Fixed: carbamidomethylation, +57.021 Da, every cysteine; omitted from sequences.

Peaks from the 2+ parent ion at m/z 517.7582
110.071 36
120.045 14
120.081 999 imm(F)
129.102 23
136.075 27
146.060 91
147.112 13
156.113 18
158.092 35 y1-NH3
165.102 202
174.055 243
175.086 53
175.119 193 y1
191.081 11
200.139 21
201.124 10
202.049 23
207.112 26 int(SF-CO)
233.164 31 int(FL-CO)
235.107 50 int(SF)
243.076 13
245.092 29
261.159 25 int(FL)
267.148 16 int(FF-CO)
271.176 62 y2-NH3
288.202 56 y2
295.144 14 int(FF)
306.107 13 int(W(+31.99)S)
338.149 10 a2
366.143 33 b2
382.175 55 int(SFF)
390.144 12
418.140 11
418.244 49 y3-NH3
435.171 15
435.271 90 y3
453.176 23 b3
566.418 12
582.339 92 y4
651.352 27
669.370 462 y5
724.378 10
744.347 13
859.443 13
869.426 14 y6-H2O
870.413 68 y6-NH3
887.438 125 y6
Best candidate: FW(+31.99)SFFLR
Confidence: 0.90
Modifications: dioxidation on W2 | Elemental formula: C53H67N11O11 | Theoretical neutral mass: 1033.5022 Da | Bonds covered: 6 of 6 | Measured neutral mass: 1033.502 Da | Residues whose order the peaks leave open: none

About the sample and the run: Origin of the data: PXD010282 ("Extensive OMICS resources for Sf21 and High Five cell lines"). The study's record names Spodoptera frugiperda and Trichoplusia ni. Conditions of this sample: strain: Sf21; material: cells; extract: tryptic peptides, high pH reversed-phase prefractionated; method: MaxQuant Andromeda peak list, HCD FTMS. Proteolysis: trypsin. Peaks come from MaxQuant's processed lists, in which most multiply charged fragments are given as 1+.